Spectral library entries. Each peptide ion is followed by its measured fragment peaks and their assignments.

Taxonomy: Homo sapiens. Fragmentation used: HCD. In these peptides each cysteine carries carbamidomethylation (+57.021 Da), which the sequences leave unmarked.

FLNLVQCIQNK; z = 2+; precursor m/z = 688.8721
    166.061;566
    173.129;218
    200.139;337 [int. LN-CO]
    203.103;592
    218.150;217
    228.134;450 [int. LN]
    231.098;564
    233.165;963 [a2]
    251.151;212
    259.091;159
    261.159;736 [b2]
    270.155;206
    279.146;457
    327.203;211 [int. NLV]
    329.182;154
    360.141;158
    371.203;196 [y3-H2O]
    372.188;259 [y3-NH3]
    375.203;999 [b3]
    389.217;185 [y3]
    407.203;248
    460.281;343
    488.287;202 [b4]
    502.301;155 [y4]
    573.361;154
    644.399;222
    662.329;431 [y5]
    678.374;183
    678.873;208
    773.352;392
    790.387;792 [y6]
    854.470;209
    889.456;949 [y7]
    1002.540;373 [y8]
    1024.581;215
    1095.614;233
    1096.616;245
    1116.583;617 [b9]
    1143.631;203
    1144.634;248
How sure: very strong